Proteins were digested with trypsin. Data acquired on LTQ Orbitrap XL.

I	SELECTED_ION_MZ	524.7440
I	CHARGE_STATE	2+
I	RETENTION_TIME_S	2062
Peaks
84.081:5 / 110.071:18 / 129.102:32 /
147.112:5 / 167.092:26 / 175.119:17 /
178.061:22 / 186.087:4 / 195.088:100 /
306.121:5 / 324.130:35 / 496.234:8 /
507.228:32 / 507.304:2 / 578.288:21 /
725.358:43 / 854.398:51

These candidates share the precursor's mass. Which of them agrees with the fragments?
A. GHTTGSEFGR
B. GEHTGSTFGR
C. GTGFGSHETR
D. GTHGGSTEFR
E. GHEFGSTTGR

E
The counts of b and y ions that match are 4 for A, 4 for B, 3 for C, 2 for D and 7 for E.

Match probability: 99%
Marked peaks: 110.071 is imm(H); 167.092 is a2; 175.119 is y1; 195.088 is b2; 306.121 is b3-H2O; 324.130 is b3; 496.234 is y9²⁺; 578.288 is y6; 725.358 is y7; 854.398 is y8